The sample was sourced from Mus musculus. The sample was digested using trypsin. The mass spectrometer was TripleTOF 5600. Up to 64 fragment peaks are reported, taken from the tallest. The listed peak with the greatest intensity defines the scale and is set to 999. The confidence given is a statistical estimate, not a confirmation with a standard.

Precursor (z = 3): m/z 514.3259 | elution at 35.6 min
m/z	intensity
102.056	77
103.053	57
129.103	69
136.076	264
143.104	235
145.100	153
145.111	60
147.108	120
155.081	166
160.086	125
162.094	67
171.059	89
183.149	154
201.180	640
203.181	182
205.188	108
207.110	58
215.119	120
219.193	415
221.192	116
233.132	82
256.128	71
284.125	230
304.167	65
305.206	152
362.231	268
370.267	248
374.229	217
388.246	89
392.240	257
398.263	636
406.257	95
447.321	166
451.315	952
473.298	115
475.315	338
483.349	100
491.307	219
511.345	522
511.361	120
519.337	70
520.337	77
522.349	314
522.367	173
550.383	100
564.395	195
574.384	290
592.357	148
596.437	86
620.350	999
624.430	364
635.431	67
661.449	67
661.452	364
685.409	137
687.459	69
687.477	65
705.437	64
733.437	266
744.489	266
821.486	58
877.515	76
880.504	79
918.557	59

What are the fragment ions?
y1 +K(+304.21)	451.32
y2 +L	564.40
y3 +P	661.45
b1 +(+304.21)-S	392.24
b2 +V	491.31
b3 +E	620.35
b4 +I	733.44
b5 +F	880.50
b2-H2O	473.30
a3	592.36
a4	705.44

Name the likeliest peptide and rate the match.
(+304.21)-SVEIFPLK(+304.21) 0.90

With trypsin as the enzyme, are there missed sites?
No.

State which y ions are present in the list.
y1, y2 and y3.